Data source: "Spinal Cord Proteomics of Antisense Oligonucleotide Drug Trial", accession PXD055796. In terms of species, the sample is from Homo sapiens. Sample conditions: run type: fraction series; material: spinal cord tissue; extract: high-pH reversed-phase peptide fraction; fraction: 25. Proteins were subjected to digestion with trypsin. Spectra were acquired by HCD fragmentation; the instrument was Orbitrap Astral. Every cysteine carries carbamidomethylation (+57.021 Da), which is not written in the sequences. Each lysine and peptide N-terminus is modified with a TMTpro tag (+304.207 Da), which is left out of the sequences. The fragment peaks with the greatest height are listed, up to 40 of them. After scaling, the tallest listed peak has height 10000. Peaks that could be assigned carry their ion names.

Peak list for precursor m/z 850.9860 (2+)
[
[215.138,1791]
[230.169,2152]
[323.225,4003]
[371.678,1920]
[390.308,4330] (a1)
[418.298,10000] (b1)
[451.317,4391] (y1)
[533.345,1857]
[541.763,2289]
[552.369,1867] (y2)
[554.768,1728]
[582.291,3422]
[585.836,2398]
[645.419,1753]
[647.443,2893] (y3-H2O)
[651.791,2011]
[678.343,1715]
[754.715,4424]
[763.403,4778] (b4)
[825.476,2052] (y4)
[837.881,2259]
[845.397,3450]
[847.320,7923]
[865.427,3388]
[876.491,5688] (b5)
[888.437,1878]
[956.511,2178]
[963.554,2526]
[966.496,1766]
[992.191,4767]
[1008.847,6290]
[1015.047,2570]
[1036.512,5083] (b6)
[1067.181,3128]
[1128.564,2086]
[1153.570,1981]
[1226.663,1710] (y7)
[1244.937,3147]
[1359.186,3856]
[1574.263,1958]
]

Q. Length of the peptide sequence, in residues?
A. It has 9 residues.

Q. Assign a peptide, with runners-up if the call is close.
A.
* LGCQICLTK (confidence 99%)

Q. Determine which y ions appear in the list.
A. y1, y2, y4 and y7.

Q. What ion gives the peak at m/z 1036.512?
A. The peak at m/z 1036.512 is b6: the first 6 residues (LGCQIC), charge 1+.

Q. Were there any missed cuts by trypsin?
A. Missed sites: 0.

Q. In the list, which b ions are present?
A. b1, b4, b5 and b6.